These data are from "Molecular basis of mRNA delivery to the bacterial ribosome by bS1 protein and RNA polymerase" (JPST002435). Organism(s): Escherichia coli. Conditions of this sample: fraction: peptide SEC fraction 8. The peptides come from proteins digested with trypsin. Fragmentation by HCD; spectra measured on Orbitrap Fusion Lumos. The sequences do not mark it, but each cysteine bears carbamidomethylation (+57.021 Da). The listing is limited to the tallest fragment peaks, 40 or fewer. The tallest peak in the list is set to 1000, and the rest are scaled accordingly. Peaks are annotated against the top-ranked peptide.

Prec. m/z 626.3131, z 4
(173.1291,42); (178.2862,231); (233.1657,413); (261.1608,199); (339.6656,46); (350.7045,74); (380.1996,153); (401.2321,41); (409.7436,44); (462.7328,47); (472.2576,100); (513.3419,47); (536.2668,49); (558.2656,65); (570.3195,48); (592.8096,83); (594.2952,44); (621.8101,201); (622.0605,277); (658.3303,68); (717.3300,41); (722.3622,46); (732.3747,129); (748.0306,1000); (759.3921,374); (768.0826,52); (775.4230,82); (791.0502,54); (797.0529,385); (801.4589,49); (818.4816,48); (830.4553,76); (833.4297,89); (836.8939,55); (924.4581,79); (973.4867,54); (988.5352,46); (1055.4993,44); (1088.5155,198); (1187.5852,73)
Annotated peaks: 759.3921 is y6, 380.1996 is y6^2+, 973.4867 is y8, 1088.5155 is y9, 1187.5852 is y10, 594.2952 is y10^2+, 717.3300 is y12^2+, 836.8939 is y15^2+, 558.2656 is y15^3+, 748.0306 is y21^3+, 797.0529 is y22^3+, 261.1608 is b2, 830.4553 is b8, 592.8096 is b12^2+, 658.3303 is b13^2+, 233.1657 is a2, 621.8101 is prec-H2O^4+, 622.0605 is prec-NH3^4+
Putative IDs: {"IFSARPGTPAADMVDDVPEEEKK": "90%"}
PTMs: none | Monoisotopic mass: 2501.2108 Da | Precursor mass error: +5.0 ppm | Intensity explained: 72% | Cleavages seen: 9 of 22 | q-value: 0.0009 | Species: Escherichia coli | Measured neutral mass: 2501.223 Da | Cleavage: one end was not made by the enzyme